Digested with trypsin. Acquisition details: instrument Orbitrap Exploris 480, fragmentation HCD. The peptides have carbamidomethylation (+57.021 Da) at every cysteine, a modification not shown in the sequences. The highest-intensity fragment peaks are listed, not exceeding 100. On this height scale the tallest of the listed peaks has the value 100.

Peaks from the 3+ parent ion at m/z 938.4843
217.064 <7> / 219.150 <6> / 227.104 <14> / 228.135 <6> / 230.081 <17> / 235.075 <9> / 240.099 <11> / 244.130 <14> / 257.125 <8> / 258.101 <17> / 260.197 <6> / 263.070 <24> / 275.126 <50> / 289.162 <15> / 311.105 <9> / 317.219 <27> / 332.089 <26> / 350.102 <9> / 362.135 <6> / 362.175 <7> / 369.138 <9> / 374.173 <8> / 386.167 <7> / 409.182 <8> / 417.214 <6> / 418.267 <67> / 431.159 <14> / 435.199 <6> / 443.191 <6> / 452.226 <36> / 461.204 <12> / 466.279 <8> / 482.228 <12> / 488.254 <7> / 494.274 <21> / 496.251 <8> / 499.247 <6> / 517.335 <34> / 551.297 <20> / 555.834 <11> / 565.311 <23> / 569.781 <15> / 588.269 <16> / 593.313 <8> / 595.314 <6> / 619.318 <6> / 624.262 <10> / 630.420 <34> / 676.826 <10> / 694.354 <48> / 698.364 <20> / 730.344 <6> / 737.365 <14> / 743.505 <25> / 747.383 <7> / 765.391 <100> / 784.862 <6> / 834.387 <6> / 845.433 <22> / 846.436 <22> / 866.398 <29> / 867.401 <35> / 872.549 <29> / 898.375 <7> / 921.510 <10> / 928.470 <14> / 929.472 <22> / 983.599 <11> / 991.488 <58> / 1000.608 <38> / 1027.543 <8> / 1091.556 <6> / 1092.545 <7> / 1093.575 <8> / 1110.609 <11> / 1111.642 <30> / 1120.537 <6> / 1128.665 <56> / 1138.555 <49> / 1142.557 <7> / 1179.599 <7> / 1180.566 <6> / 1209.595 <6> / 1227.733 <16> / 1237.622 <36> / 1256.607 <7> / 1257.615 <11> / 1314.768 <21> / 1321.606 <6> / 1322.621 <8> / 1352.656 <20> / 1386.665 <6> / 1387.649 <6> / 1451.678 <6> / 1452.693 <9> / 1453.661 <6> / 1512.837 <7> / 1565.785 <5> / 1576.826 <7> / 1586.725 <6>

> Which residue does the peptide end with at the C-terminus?
K (lysine).

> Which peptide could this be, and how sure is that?
TAAIHAEAPEFVDM(ox)SVQQEILVTGIK
How sure: 0.99

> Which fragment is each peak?
ion	m/z
int. M(ox)S-H2O	217.06
int. PE	227.10
int. VQ	228.14
int. M(ox)S	235.08
b3+	244.13
int. QQ	257.13
y2+	260.20
int. DM(ox)	263.07
y3+	317.22
int. DM(ox)S	350.10
int. PEF	374.17
int. QQE	386.17
int. HAEA	409.18
y4+	418.27
a5+	466.28
b5+	494.27
b10++	496.25
y5+	517.34
y10-H2O++	555.83
b6+	565.31
b11++	569.78
int. PEFVD	588.27
b12++	619.32
y6+	630.42
b13++	676.83
b7+	694.35
y7+	743.51
b8-H2O+	747.38
b8+	765.39
b15-H2O++	784.86
b16-H2O++	834.39
y8+	872.55
b10+	991.49
y9+	1000.61
y10-NH3+	1111.64
b11-H2O+	1120.54
y10+	1128.67
b11+	1138.56
y11+	1227.73
b12+	1237.62
y12+	1314.77
b13+	1352.66
y14-CH4SO+	1512.84
y14+	1576.83
b15+	1586.73